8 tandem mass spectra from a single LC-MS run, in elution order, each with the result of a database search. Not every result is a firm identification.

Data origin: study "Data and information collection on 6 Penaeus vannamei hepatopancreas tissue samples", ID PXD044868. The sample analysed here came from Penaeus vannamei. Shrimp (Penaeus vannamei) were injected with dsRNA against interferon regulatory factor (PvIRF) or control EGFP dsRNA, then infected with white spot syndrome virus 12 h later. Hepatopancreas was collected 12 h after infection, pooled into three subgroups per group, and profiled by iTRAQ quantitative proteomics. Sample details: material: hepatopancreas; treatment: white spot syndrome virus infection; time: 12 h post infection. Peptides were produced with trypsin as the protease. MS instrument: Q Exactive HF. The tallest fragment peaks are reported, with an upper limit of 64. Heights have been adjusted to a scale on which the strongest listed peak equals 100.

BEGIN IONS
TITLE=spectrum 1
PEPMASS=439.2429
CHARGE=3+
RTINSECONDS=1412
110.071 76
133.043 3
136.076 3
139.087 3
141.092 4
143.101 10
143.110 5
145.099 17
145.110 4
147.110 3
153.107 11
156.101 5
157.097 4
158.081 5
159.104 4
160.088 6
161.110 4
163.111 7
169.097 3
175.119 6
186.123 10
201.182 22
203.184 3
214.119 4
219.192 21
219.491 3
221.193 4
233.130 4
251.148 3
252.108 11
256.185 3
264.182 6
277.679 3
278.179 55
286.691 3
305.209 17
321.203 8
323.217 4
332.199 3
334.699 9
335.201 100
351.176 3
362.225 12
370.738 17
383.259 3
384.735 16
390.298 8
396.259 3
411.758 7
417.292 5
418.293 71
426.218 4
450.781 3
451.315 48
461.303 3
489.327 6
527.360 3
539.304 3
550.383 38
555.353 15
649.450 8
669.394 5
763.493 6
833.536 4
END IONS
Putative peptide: (itraq8)-LAC(cam)QLHNR, long shot
Fragment annotation: 110.071 imm(H), 133.043 imm(C(cam)), 175.119 y1, 305.209 cleaved tag, 390.298 a1, 418.293 b1, 426.218 y3, 489.327 b2, 539.304 y4

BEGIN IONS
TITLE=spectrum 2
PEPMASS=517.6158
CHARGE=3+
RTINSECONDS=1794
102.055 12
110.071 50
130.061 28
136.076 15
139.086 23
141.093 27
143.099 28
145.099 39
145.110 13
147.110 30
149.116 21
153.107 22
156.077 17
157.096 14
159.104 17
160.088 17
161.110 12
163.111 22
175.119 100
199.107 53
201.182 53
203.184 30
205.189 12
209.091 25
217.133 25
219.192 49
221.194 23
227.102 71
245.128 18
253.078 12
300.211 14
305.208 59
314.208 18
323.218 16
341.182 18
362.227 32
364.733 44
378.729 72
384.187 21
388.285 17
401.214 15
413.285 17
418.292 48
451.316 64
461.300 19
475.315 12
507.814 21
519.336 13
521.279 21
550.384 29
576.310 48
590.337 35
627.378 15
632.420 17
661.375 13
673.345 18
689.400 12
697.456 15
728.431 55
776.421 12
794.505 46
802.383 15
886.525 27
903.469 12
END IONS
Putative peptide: (itraq8)-GIDANSINTSVR, very likely
Fragment annotation: 175.119 y1, 305.208 cleaved tag, 362.227 b1, 475.315 b2, 576.310 y5, 590.337 b3, 661.375 b4, 689.400 y6, 776.421 y7

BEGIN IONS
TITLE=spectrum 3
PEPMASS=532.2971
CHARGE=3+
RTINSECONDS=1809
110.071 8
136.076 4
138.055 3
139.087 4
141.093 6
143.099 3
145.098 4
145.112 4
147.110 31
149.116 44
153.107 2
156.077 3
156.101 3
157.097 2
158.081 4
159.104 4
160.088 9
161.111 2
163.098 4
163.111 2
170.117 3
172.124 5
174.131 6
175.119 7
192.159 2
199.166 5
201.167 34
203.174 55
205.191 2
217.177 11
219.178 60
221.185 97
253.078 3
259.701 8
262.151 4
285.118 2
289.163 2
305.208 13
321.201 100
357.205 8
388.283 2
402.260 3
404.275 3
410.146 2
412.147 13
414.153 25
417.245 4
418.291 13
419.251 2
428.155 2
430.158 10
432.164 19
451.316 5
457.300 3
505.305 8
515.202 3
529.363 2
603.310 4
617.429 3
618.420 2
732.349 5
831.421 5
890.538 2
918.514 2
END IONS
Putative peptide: K(itraq8)LAM(ox)VEADLER, likely; (itraq8)-KLAM(ox)VEADLER, long shot
Same sequence; the site is what is uncertain.
Fragment annotation (first sequence): 175.119 y1, 417.245 y3, 529.363 b2-NH3, 603.310 y5, 617.429 b3, 732.349 y6, 831.421 y7

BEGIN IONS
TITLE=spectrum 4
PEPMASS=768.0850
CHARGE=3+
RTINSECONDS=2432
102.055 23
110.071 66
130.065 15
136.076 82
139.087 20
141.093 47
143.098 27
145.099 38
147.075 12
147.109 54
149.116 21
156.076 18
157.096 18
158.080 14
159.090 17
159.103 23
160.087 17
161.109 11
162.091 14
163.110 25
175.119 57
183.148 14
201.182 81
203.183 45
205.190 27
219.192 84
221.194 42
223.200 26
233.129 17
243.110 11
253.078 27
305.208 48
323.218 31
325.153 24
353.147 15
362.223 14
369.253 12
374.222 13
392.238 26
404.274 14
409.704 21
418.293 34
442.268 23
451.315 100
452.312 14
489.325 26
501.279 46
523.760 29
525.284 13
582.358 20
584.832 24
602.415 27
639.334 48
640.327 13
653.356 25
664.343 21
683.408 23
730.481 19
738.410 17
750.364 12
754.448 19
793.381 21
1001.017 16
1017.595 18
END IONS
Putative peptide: (itraq8)-LAIQGTELDSSEATMK(itraq8), near certain
Fragment annotation: 102.055 imm(E), 418.293 b1, 451.315 y1, 489.325 b2, 582.358 y2, 602.415 b3, 683.408 y3, 730.481 b4, 754.448 y4, 1017.595 b7

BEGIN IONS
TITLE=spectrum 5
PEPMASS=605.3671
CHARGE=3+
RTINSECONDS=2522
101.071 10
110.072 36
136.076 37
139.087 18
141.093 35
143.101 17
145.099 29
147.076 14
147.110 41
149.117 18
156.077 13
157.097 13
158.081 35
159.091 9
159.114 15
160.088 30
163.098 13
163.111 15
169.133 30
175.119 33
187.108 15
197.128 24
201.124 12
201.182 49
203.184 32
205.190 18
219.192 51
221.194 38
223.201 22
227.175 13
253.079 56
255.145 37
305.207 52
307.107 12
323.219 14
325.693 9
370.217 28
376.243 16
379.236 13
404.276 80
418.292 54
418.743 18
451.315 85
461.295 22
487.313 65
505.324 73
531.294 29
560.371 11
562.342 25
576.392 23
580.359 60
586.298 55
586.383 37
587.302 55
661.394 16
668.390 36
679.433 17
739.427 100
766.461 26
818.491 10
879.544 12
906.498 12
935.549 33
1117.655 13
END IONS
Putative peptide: (itraq8)-VTYAPVLSVEK(itraq8), near certain
Fragment annotation: 136.076 imm(Y), 404.276 b1, 451.315 y1, 487.313 b2-H2O, 505.324 b2, 562.342 y2-H2O, 580.359 y2, 668.390 b3, 679.433 y3, 739.427 b4, 766.461 y4, 879.544 y5, 935.549 b6, 1117.655 b8-H2O

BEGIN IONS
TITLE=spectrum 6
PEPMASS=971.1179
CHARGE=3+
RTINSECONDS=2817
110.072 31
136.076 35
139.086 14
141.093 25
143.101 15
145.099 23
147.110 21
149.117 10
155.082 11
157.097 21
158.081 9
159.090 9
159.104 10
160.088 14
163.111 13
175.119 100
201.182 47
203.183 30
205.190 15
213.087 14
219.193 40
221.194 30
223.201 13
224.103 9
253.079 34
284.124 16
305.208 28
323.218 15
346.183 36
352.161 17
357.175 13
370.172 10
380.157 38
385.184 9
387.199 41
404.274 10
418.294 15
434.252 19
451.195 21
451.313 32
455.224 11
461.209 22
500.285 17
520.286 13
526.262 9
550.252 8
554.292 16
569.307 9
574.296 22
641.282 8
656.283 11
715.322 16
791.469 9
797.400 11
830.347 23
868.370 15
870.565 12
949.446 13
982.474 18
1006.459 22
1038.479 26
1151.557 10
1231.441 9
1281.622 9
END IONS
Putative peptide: (itraq8)-ESFEGQMSSDNIEIGIC(cam)NSQGFR with an M+2 precursor, very likely
Fragment annotation: 175.119 y1, 434.252 b1, 797.400 b4, 868.370 y7, 982.474 b6, 1038.479 y9, 1151.557 y10

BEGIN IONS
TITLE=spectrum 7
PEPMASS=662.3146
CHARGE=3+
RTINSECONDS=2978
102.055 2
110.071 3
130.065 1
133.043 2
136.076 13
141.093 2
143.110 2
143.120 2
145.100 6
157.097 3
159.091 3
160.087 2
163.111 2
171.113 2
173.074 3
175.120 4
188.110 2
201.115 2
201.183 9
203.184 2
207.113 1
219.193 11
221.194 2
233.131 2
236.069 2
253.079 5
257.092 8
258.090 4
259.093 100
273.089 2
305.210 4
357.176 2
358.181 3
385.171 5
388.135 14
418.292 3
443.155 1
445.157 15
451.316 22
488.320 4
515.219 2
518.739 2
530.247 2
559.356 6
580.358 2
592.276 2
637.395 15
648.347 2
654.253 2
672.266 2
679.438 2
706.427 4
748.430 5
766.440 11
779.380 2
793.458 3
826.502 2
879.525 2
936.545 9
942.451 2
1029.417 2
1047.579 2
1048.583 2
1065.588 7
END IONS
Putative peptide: EFEHEIEDYSFATLVR, very likely
Fragment annotation: 102.055 a1, 110.071 imm(H), 136.076 imm(Y), 175.120 y1, 488.320 y4, 515.219 b8 2+, 559.356 y5, 654.253 b5-H2O, 672.266 b5, 706.427 y6, 793.458 y7, 1029.417 b8

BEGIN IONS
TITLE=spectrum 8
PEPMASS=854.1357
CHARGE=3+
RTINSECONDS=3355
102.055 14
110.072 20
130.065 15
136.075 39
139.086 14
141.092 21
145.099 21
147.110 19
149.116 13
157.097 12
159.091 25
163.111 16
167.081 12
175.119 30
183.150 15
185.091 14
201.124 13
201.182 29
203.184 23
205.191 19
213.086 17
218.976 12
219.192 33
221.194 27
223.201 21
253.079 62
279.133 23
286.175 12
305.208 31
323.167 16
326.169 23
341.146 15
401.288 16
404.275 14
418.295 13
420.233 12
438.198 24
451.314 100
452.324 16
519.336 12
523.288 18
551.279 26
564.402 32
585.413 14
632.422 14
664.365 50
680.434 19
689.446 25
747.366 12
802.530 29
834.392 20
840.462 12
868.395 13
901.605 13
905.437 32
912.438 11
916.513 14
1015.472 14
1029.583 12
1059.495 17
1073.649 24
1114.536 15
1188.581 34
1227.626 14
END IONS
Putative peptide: (itraq8)-TILGIVGDIADPSVASGASDLER, near certain
Fragment annotation: 102.055 imm(E), 175.119 y1, 519.336 b2, 632.422 b3, 689.446 b4, 747.366 y7, 802.530 b5, 834.392 y8, 901.605 b6, 905.437 y9, 1073.649 b8, 1188.581 y12